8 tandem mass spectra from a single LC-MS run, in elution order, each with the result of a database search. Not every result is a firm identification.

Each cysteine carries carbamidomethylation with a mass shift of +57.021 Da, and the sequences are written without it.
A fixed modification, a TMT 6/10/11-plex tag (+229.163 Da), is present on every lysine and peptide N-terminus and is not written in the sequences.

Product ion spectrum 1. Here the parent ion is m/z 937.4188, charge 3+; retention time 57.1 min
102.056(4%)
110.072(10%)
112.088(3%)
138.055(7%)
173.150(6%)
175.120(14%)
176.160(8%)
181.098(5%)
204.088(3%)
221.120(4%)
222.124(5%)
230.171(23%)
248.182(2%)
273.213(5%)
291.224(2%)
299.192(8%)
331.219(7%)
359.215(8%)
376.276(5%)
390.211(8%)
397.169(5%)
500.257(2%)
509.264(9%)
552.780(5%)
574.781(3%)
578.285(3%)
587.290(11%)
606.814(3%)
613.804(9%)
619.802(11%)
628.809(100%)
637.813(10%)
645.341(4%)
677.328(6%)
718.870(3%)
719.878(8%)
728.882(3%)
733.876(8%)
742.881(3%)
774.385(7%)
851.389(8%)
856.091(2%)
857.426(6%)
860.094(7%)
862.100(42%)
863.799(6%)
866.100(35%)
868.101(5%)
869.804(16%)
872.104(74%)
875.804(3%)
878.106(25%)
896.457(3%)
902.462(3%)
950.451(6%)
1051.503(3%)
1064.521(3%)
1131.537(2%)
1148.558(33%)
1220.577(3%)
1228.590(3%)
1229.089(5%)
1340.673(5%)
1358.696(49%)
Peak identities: 175.120 is y1+ | 390.211 is y3+ | 677.328 is y6+ | 851.389 is y8+ | 950.451 is y9+ | 1051.503 is y10+ | 1148.558 is y11+ | 574.781 is y11++ | 1358.696 is y13+ | 359.215 is b1+ | 645.341 is b4+ | 774.385 is b5+ | 509.264 is b7++ | 552.780 is b8++ | 1131.537 is y11-NH3+ | 1340.673 is y13-H2O+ | 500.257 is b7-H2O++ | 587.290 is b9-H3PO4++ | 331.219 is a1+ | 102.056 is Imm-E | 112.088 is Imm-R-NH3 | 230.171 is tag ion
Candidates, best first:
- EQGTESRSS(ph)T(ph)PLPTVSSSAENTR (prob. 65%)
- EQGTES(ph)RSST(ph)PLPTVSSSAENTR (prob. 15%)
- EQGTESRS(ph)ST(ph)PLPTVSSSAENTR (prob. 15%)
Too few site-determining ions to place the modification firmly.
Protein match: Lamina-associated polypeptide 2, isoforms alpha/zeta (Tmpo, Q61033)

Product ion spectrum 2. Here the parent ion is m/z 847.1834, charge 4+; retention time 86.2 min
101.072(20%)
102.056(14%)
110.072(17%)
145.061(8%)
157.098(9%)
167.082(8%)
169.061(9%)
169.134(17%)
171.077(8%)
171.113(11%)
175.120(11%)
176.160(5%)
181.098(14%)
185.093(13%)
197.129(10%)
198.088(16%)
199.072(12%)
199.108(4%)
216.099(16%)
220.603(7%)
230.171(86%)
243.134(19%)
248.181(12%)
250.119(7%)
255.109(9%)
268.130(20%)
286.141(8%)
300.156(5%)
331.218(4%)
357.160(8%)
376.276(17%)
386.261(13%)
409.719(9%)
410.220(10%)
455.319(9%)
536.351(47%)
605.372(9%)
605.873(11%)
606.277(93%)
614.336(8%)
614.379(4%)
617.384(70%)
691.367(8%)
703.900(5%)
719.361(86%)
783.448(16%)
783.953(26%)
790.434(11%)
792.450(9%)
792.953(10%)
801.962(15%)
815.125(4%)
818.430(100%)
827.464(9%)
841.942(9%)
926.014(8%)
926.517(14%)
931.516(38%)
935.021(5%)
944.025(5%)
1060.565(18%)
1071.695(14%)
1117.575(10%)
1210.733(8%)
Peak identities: 376.276 is y1+ | 617.384 is y4+ | 1071.695 is y6+ | 536.351 is y6++ | 331.218 is b1+ | 606.277 is b3+ | 719.361 is b4+ | 818.430 is b5+ | 931.516 is b6+ | 1060.565 is b7+ | 1117.575 is b8+ | 614.379 is y8-H3PO4++ | 792.450 is y11-H3PO4++ | 935.021 is y14-H3PO4++ | 691.367 is a4+ | 790.434 is a5+ | 145.061 is internal-GS | 157.098 is internal-SP-CO | 167.082 is internal-SP-H2O | 169.134 is internal-PV-CO | 171.113 is internal-PT-CO | 181.098 is internal-PT-H2O | 185.093 is internal-SP | 197.129 is internal-PV | 198.088 is internal-SQ-H2O | 199.108 is internal-PT | 216.099 is internal-SQ | 243.134 is internal-IE | 268.130 is internal-SPT-H2O | 286.141 is internal-SPT | 300.156 is internal-IEG | 357.160 is internal-PVC | 455.319 is internal-PK | 101.072 is Imm-Q | 102.056 is Imm-E | 230.171 is tag ion | 792.953 is y11-H3PO4++ isotope
Candidates, best first:
- TCDIVIEGSQSPTSPVCSS(ph)PKPGSK (prob. 80%)
- TCDIVIEGSQSPTSPVCS(ph)SPKPGSK (prob. 15%)
Too few site-determining ions to place the modification firmly.
Protein match: F-box only protein 10 (Fbxo10, Q7TQF2)

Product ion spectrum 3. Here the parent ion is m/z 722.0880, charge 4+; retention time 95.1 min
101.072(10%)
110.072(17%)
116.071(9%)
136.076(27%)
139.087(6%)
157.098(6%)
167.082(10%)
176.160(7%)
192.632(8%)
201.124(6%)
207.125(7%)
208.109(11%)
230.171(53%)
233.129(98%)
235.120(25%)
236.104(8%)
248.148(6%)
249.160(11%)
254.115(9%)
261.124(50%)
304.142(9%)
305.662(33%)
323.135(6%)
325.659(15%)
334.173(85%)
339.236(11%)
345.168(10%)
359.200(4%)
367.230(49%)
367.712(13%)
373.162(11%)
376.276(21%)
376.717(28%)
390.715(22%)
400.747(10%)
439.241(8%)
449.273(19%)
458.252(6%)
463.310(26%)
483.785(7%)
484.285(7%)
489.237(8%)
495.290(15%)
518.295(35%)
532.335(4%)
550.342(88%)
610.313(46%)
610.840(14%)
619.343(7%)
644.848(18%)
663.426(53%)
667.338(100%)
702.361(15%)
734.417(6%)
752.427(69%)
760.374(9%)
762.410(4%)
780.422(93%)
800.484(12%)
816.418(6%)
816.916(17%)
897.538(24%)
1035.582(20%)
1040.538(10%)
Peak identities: 376.276 is y1+ | 463.310 is y2+ | 550.342 is y3+ | 663.426 is y4+ | 800.484 is y5+ | 400.747 is y5++ | 897.538 is y6+ | 449.273 is y6++ | 367.230 is b1+ | 495.290 is b2+ | 248.148 is b2++ | 610.313 is b3+ | 305.662 is b3++ | 667.338 is b4+ | 334.173 is b4++ | 780.422 is b5+ | 390.715 is b5++ | 439.241 is b6++ | 1040.538 is b7+ | 532.335 is y3-H2O+ | 483.785 is y7-H3PO4++ | 619.343 is y10-H3PO4++ | 325.659 is b4-NH3++ | 762.410 is b5-H2O+ | 339.236 is a1+ | 752.427 is a5+ | 201.124 is internal-LS | 207.125 is internal-PH-CO | 233.129 is internal-PY-CO | 235.120 is internal-PH | 261.124 is internal-PY | 489.237 is internal-PYID | 101.072 is Imm-Q | 110.072 is Imm-H | 136.076 is Imm-Y | 230.171 is tag ion | 484.285 is y7-H3PO4++ isotope
Candidates, best first:
- HQDGLPYIDDS(ph)PSSS(ph)PHLSSK (prob. 80%)
- HQDGLPYIDDS(ph)PS(ph)SSPHLSSK (prob. 5%)
Too few site-determining ions to place the modification firmly.
Protein match: Breakpoint cluster region protein (Bcr, Q6PAJ1)

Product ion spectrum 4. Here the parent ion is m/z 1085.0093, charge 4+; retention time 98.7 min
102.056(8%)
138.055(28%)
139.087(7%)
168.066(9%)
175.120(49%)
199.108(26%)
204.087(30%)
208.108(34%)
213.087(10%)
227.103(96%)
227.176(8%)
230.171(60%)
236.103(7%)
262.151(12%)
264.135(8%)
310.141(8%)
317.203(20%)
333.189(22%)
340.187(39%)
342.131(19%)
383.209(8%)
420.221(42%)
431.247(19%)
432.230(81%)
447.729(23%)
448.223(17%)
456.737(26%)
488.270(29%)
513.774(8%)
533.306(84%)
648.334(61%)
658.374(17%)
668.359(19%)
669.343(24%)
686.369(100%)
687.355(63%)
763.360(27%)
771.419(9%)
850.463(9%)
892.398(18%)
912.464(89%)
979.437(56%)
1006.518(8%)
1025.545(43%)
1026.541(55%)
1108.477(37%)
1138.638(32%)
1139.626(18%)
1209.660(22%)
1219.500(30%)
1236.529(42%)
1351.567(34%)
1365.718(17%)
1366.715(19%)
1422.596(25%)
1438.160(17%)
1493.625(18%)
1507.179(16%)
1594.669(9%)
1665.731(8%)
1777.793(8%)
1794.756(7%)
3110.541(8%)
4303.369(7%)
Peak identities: 175.120 is y1+ | 262.151 is y2+ | 333.189 is y3+ | 420.221 is y4+ | 533.306 is y5+ | 648.334 is y6+ | 763.360 is y7+ | 892.398 is y8+ | 979.437 is y9+ | 1108.477 is y10+ | 1236.529 is y11+ | 1351.567 is y12+ | 1422.596 is y13+ | 1493.625 is y14+ | 1594.669 is y15+ | 1665.731 is y16+ | 1794.756 is y17+ | 1777.793 is y31++ | 317.203 is b1+ | 431.247 is b2+ | 488.270 is b3+ | 686.369 is b5+ | 912.464 is b7+ | 1025.545 is b8+ | 1138.638 is b9+ | 1209.660 is b10+ | 1219.500 is y11-NH3+ | 668.359 is b5-H2O+ | 669.343 is b5-NH3+ | 1365.718 is b12-H2O+ | 1366.715 is b12-NH3+ | 658.374 is a5+ | 199.108 is internal-PT | 213.087 is internal-PD | 227.103 is internal-PE | 227.176 is internal-LL | 310.141 is internal-PPD | 340.187 is internal-PEL | 342.131 is internal-PDE | 102.056 is Imm-E | 230.171 is tag ion
Candidates, best first:
- SNGPTPELLASSPPDNKS(ph)PDEATAADQESEDDLSASR (prob. 60%)
- SNGPTPELLASS(ph)PPDNKSPDEATAADQESEDDLSASR (prob. 30%)
- SNGPTPELLAS(ph)SPPDNKSPDEATAADQESEDDLSASR (prob. 5%)
Too few site-determining ions to place the modification firmly.
Protein match: FERM, ARHGEF and pleckstrin domain-containing protein 1 (Farp1, F8VPU2)

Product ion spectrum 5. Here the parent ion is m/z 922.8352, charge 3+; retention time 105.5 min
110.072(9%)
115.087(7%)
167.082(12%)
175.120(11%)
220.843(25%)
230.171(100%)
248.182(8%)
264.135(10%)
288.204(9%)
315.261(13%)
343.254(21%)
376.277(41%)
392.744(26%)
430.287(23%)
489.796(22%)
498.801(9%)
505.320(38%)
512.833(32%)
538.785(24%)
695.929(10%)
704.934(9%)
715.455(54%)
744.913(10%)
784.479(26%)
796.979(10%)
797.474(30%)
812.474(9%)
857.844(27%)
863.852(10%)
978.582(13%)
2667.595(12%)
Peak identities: 376.277 is y1+ | 505.320 is y2+ | 715.455 is y4+ | 538.785 is y7++ | 343.254 is b1+ | 430.287 is b2+ | 784.479 is y5-H3PO4+ | 392.744 is y5-H3PO4++ | 978.582 is y7-H3PO4+ | 489.796 is y7-H3PO4++ | 512.833 is b6-H3PO4++ | 704.934 is b10-H3PO4++ | 744.913 is b10-H2O++ | 796.979 is b12-H3PO4++ | 315.261 is a1+ | 230.171 is tag ion
Candidates, best first:
- LSPAKS(ph)PSLSPSPPS(ph)PIEK (prob. 95%)
Formula: C110[13C]12H205N24[15N]3O40P2
Protein match: Microtubule-associated protein 1B (Map1b, P14873)
Order taken from the database: P3-S12, P13-S15, P16-I17

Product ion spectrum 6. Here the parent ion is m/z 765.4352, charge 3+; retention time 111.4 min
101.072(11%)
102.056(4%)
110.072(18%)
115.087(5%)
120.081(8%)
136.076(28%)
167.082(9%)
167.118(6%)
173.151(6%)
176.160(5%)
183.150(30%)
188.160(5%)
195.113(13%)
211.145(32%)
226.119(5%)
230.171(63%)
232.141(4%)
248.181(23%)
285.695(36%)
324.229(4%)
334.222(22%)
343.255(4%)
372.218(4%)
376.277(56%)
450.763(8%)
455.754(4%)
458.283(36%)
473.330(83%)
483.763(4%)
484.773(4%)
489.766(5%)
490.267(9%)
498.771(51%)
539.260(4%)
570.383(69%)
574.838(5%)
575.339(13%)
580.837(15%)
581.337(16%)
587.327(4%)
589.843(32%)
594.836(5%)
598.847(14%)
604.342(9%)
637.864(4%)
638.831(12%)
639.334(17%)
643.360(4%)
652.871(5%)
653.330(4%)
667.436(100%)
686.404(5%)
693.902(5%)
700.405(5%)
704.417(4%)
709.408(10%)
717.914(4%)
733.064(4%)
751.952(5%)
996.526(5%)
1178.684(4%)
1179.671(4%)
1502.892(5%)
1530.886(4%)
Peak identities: 376.277 is y1+ | 473.330 is y2+ | 570.383 is y3+ | 285.695 is y3++ | 667.436 is y4+ | 334.222 is y4++ | 343.255 is b1+ | 458.283 is b2+ | 587.327 is b3+ | 372.218 is b4++ | 996.526 is b7-H3PO4+ | 498.771 is b7-H3PO4++ | 167.118 is internal-PP-CO | 183.150 is internal-PI-CO | 195.113 is internal-PP | 211.145 is internal-PI | 324.229 is internal-IPL | 102.056 is Imm-E | 230.171 is tag ion
Candidates, best first:
- LDERPSS(ph)PIPLLPPPK (prob. 85%)
- LDERPS(ph)SPIPLLPPPK (prob. 10%)
Too few site-determining ions to place the modification firmly.
Formula: C97[13C]8H175N22[15N]2O30P
Order taken from the database: P5-L12

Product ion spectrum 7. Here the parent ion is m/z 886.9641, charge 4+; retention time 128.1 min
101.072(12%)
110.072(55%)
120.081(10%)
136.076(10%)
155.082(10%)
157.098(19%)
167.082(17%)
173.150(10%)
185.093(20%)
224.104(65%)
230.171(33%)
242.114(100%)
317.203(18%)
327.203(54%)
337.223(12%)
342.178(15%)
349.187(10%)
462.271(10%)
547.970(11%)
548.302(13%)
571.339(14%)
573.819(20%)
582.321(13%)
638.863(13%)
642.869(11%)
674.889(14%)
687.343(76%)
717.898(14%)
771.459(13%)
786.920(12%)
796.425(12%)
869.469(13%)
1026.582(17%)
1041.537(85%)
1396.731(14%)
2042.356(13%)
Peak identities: 687.343 is y7+ | 1041.537 is y11+ | 571.339 is b3+ | 771.459 is b5+ | 1026.582 is b8+ | 582.321 is b9++ | 638.863 is b10++ | 717.898 is b12++ | 342.178 is y3-NH3+ | 224.104 is internal-PSG-H2O | 242.114 is internal-PSG | 349.187 is internal-PPPG | 462.271 is internal-PPPGL | 110.072 is Imm-H | 230.171 is tag ion
Candidates, best first:
- LNNLSPASHLASSS(ph)PPPGLPSGLPSGLPSGSPSR (prob. 35%)
- LNNLSPASHLASSSPPPGLPS(ph)GLPSGLPSGSPSR (prob. 15%)
- LNNLSPASHLASS(ph)SPPPGLPSGLPSGLPSGSPSR (prob. 10%)
Too few site-determining ions to place the modification firmly.

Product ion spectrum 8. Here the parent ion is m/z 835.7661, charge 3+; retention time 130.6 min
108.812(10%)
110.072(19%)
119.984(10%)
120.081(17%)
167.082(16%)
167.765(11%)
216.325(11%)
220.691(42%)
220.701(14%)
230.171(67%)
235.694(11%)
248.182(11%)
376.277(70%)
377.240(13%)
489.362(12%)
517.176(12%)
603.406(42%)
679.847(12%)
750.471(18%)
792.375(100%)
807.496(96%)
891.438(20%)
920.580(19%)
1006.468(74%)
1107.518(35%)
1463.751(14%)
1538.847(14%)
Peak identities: 376.277 is y1+ | 489.362 is y2+ | 603.406 is y3+ | 750.471 is y4+ | 807.496 is y5+ | 920.580 is y6+ | 377.240 is b1+ | 792.375 is b5+ | 891.438 is b6+ | 1006.468 is b7+ | 1107.518 is b8+ | 120.081 is Imm-F | 230.171 is tag ion
Candidates, best first:
- FNGEDVDTIS(ph)PTLGFNIK (prob. 85%)
- FNGEDVDTISPT(ph)LGFNIK (prob. 10%)
Too few site-determining ions to place the modification firmly.
Formula: C104[13C]8H176N23[15N]2O37P
Protein match: ADP-ribosylation factor-like protein 2 (Arl2, Q9D0J4)
Order taken from the database: N2-D5, I9-T12

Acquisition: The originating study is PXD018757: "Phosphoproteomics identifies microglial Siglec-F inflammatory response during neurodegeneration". The sample was taken from Mus musculus. Protease for the digest: trypsin. Dissociation method: HCD.